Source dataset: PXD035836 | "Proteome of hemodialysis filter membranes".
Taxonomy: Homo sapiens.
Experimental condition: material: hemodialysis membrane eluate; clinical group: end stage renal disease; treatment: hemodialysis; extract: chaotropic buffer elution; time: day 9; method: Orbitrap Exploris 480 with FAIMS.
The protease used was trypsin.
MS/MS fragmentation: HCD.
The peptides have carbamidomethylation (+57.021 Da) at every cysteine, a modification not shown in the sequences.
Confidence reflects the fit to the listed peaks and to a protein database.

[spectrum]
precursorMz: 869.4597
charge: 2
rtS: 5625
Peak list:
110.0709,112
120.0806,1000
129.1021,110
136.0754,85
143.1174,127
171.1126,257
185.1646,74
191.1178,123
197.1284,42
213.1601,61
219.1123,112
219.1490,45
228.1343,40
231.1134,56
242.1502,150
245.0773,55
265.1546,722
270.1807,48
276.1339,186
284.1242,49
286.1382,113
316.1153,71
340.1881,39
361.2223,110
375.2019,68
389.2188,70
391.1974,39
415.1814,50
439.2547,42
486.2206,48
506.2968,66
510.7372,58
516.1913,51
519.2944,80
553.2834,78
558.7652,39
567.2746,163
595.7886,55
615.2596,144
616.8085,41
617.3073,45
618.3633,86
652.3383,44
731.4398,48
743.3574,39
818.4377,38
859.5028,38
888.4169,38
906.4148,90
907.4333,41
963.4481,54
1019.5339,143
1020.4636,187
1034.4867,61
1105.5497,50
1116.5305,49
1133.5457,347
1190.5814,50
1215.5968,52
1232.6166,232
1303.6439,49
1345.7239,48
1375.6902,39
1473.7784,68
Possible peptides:
- VADEAEKYNLVLGAFV (very high, 99%)
Chemical formula: C80H124N18O25
Explained intensity: 78%
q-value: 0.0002
Source protein: Ficolin-2 (FCN2, Q15485)
Residues: 212-227
Measured neutral mass: 1736.905 Da
Fragment annotation: F immonium (120.0806), Y immonium (136.0754), a2 (143.1174), b2 (171.1126), internal LV-CO (185.1646), internal AF-CO (191.1178), internal LV (213.1601), internal AF (219.1123), internal NL (228.1343), internal LGA (242.1502), internal DE (245.0773), y2 (265.1546), internal VLG (270.1807), internal GAF (276.1339), b3 (286.1382), internal ADE (316.1153), y4-H2O (375.2019), internal LGAF (389.2188), internal YNL (391.1974), b4 (415.1814), b5 (486.2206), y5 (506.2968), b9++ (510.7372), internal KYNL (519.2944), b10-NH3++ (558.7652), b10++ (567.2746), b6 (615.2596), b11++ (616.8085), b11++ isotope (617.3073), b7 (743.3574), b8-H2O (888.4169), b8 (906.4148), b9 (1020.4636), a10 (1105.5497), b10-NH3 (1116.5305), b10 (1133.5457), b11-NH3 (1215.5968), b11 (1232.6166), b14 (1473.7784)